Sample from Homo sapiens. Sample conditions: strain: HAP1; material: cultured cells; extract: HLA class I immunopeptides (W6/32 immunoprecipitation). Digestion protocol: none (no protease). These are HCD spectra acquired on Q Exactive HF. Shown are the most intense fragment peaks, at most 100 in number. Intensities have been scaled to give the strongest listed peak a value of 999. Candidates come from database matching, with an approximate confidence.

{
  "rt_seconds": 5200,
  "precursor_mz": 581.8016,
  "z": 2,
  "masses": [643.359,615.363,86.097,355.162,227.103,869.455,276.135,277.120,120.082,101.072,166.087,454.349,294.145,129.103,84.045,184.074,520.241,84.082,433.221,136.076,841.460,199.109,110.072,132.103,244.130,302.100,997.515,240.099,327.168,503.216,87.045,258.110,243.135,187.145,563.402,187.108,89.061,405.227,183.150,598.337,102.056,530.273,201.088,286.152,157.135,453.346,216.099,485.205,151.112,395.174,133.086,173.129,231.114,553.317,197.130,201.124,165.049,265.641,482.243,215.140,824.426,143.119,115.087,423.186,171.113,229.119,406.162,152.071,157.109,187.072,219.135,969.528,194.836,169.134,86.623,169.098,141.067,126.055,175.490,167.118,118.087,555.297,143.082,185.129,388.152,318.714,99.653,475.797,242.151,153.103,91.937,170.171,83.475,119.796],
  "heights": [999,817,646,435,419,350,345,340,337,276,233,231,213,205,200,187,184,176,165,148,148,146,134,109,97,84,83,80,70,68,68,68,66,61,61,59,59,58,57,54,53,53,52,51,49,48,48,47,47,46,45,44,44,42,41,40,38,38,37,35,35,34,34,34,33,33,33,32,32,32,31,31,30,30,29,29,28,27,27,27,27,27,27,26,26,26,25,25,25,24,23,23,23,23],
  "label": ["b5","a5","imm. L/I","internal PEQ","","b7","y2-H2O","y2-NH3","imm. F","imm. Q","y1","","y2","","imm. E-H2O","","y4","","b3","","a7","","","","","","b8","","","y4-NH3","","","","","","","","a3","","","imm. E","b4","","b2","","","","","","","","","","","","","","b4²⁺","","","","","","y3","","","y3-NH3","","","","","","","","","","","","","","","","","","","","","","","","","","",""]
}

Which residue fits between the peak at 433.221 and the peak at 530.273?
It works out to 97.052, which fits proline (P) (residue mass 97.053).

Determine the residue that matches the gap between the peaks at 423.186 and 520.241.
Measured gap 97.055 versus residue mass 97.053: a match to proline (P).

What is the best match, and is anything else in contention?
REFPIPEQF (0.99)

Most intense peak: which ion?
You are looking at b5 at m/z 643.359, which corresponds to the first 5 residues (REFPI), charge 1+.